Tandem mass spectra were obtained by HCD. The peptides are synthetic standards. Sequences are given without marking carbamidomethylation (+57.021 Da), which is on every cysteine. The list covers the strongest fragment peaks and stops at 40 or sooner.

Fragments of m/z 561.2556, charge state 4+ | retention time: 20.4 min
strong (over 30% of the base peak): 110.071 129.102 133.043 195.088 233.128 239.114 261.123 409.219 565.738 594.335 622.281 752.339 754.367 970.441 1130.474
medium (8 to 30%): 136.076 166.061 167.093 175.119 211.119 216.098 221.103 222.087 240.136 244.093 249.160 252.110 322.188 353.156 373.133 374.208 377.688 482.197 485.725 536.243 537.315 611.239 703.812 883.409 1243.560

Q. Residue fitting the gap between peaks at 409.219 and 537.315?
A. The distance between the peaks is 128.096, which fits the residue mass of lysine (K), 128.095.

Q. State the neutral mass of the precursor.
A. Taking the proton mass 1.00728 off the m/z and then multiplying by 4 gives 2240.993 Da.

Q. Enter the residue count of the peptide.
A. The peptide has 18 residues.

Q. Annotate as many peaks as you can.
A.
m/z 110.071: Imm-H
m/z 133.043: Imm-C(cam)
m/z 136.076: Imm-Y
m/z 175.119: y1
m/z 211.119: a2
m/z 216.098: int NE-CO
m/z 221.103: b2-H2O
m/z 233.128: int PY-CO
m/z 239.114: b2
m/z 244.093: int NE
m/z 252.110: int HN
m/z 261.123: int PY
m/z 322.188: y2
m/z 353.156: b3
m/z 373.133: int NEE
m/z 374.208: int PYI
m/z 377.688: y6^2
m/z 409.219: y3
m/z 482.197: b4
m/z 485.725: y8^2
m/z 537.315: y4
m/z 565.738: y9^2
m/z 594.335: y5
m/z 611.239: b5
m/z 622.281: y10^2
m/z 703.812: y11^2
m/z 752.339: y12^2
m/z 754.367: y6
m/z 883.409: y7
m/z 970.441: y8
m/z 1130.474: y9
m/z 1243.560: y10

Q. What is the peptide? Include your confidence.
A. THNEEKPYICSECGKSFR (99%)

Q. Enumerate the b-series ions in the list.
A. b2, b3, b4 and b5.

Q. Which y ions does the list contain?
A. y1, y2, y3, y4, y5, y6, y7, y8, y9, y10, y11 and y12.

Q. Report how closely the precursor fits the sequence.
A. Calc. m/z 561.2558, error -0.4 ppm.

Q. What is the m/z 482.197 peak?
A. The identity of the m/z 482.197 peak is b4: the first 4 residues (THNE), charge 1+.